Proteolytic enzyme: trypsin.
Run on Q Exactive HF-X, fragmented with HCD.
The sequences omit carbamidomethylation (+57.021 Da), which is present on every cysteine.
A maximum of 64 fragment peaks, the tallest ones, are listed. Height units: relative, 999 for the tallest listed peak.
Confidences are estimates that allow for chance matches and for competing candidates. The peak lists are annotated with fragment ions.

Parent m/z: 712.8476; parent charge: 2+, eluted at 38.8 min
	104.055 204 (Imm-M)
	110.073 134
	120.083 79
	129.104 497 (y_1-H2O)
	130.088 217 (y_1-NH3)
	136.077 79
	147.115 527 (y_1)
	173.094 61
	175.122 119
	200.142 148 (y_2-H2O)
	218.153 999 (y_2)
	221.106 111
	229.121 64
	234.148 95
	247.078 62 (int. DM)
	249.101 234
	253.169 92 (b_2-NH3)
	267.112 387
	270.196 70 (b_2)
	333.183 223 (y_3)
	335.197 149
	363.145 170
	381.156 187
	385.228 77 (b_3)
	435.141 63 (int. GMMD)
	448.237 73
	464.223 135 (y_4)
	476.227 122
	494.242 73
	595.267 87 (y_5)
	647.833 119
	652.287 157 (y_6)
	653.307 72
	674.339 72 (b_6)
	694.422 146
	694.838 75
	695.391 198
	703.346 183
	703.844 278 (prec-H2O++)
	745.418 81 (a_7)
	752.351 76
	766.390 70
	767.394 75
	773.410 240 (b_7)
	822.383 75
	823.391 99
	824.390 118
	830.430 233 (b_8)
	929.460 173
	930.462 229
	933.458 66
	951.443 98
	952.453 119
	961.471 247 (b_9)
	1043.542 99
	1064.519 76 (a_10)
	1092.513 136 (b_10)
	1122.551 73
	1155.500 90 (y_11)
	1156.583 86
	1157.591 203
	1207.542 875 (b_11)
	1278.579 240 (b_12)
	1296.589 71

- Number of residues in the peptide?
  13 residues long.

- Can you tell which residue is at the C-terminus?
  K = lysine.

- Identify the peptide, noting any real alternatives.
  LRDMTGVGMMDAK
Match probability: 99%